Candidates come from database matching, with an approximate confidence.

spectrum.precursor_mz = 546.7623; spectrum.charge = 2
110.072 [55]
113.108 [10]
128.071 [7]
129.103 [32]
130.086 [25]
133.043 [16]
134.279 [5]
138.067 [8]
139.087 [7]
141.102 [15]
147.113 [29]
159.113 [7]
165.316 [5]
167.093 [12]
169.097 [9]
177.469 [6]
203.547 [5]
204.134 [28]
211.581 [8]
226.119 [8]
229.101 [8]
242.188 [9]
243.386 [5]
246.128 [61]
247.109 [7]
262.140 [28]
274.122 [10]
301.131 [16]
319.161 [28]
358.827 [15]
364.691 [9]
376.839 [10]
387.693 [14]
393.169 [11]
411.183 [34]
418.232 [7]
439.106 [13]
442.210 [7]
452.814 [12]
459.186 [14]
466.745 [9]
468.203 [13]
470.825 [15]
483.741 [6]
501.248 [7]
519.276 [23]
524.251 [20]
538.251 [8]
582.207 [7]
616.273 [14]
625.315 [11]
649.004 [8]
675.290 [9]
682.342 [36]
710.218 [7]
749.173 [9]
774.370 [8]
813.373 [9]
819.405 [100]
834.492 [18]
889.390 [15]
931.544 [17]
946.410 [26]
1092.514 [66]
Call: C[Carbamidomethyl]LHYTVD[Carbamidomethyl]K (0.70)
Annotated peaks: 110.07 is immonium H, 129.10 is y1-H2O, 130.09 is y1-NH3, 133.04 is a1, 147.11 is y1, 246.13 is a2, 274.12 is b2, 301.13 is int(HY), 319.16 is y2, 393.17 is b3-H2O, 411.18 is b3, 418.23 is y3, 466.75 is y7++, 501.25 is int(HYTV), 519.28 is y4, 538.25 is precursor-NH3++, 675.29 is b5, 682.34 is y5, 774.37 is b6, 819.41 is y6, 946.41 is b7, 1092.51 is precursor

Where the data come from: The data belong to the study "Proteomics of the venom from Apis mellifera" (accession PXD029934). Sampled organism(s): Apis mellifera. Sample details: material: crude venom. The digest was prepared with trypsin. Tandem mass spectra were obtained on Q Exactive HF-X.